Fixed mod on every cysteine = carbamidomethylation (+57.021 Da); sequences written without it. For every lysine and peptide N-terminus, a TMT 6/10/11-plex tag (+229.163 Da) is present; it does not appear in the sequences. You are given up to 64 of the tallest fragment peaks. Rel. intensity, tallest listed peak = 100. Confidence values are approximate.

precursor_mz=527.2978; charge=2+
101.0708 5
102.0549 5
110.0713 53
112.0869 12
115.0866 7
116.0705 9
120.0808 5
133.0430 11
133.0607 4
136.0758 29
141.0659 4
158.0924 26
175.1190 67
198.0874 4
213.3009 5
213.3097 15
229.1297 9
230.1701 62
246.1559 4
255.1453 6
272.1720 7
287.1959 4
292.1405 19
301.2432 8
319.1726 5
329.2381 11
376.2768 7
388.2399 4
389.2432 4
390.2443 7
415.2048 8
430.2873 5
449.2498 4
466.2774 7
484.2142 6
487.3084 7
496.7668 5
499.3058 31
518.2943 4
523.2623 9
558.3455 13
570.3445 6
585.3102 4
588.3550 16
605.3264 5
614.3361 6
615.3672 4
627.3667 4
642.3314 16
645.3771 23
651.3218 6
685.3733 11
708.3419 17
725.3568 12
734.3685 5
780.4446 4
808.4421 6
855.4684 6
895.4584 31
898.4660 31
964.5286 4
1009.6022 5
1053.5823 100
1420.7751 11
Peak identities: 101.0708: imm(Q), 112.0869: imm(R-NH3), 136.0758: imm(Y), 158.0924: y1-NH3, 175.1190: y1, 229.1297: y2-NH3, 230.1701: intact tag, 246.1559: y2, 301.2432: a1, 329.2381: b1, 430.2873: b2, 518.2943: prec-H2O 2+, 558.3455: b3, 627.3667: b4-H2O, 645.3771: b4, 725.3568: y6, 780.4446: a5, 808.4421: b5, 1053.5823: prec
Top candidate: VTQSYAR [very strong]
Modifications: only the fixed ones
Calculated monoisotopic mass: 1052.5817 Da
Backbone bonds with an ion: 6 of 6
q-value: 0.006
Organism: Homo sapiens
Precursor neutral mass: 1052.581 Da
Order not fixed by the main ion series: none

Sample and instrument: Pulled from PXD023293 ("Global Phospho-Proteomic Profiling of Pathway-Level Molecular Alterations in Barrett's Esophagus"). Sampled organism(s): Homo sapiens. Sample details: material: esophageal biopsy; multiplexed: Barrett's esophagus, paired adjacent normal and non-Barrett's control biopsies. The protein sample was treated with trypsin for digestion. The spectra were recorded on Q Exactive HF-X. Where isotope peaks gave a fragment's charge, it was converted to its singly charged m/z.